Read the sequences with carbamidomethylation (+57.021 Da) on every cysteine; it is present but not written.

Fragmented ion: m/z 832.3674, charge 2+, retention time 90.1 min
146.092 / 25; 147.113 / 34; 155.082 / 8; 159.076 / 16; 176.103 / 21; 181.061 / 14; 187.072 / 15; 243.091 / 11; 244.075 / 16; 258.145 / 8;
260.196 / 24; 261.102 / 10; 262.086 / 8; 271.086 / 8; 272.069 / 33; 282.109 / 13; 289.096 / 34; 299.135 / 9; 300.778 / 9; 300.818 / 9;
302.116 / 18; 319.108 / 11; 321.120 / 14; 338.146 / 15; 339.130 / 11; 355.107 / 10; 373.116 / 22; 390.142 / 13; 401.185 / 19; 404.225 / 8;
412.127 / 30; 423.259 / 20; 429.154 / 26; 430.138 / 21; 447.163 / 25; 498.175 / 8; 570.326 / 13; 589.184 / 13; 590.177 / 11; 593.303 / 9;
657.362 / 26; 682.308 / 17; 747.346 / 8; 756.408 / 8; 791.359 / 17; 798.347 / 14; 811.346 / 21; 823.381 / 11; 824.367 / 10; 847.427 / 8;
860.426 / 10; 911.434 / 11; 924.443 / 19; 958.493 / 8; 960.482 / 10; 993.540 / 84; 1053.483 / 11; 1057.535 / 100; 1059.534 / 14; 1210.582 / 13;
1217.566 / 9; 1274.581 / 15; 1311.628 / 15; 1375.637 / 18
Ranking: {"QCTGCPGM(+15.99)VSFYIK": "very high, 99%"}
Molecular formula: C71H110N18O22S3 | Error: -0.1 ppm | Intensity explained: 61% | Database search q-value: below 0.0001 | From protein: Cystathionine gamma-lyase (Cth, P18757) | Location: 305-318
What each peak is:
147.113  y1+
260.196  y2+
423.259  y3+
570.326  y4+
657.362  y5+
960.482  y8+
1057.535  y9+
1217.566  y10+
1274.581  y11+
1375.637  y12+
289.096  b2+
390.142  b3+
447.163  b4+
993.540  y9-CH4SO+
1210.582  y11-CH4SO+
1311.628  y12-CH4SO+
271.086  b2-H2O+
272.069  b2-NH3+
373.116  b3-NH3+
429.154  b4-H2O+
430.138  b4-NH3+
589.184  b5-H2O+
261.102  a2+
155.082  internal-PG
159.076  internal-TG
244.075  internal-CT-H2O
262.086  internal-CT
302.116  internal-PGM(+15.99)
319.108  internal-CTG
401.185  internal-PGM(+15.99)V

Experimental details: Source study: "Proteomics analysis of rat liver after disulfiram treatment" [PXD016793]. The analysed material came from Rattus norvegicus. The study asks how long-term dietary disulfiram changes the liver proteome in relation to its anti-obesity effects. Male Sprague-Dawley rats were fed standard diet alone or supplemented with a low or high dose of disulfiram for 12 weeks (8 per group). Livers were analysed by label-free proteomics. Experimental condition: strain: Sprague-Dawley; material: liver; treatment: none (standard diet alone); dose: 0 mg/kg body weight; medium: standard diet; time: 12 weeks. Digested with trypsin. Run on Q Exactive, fragmented with HCD.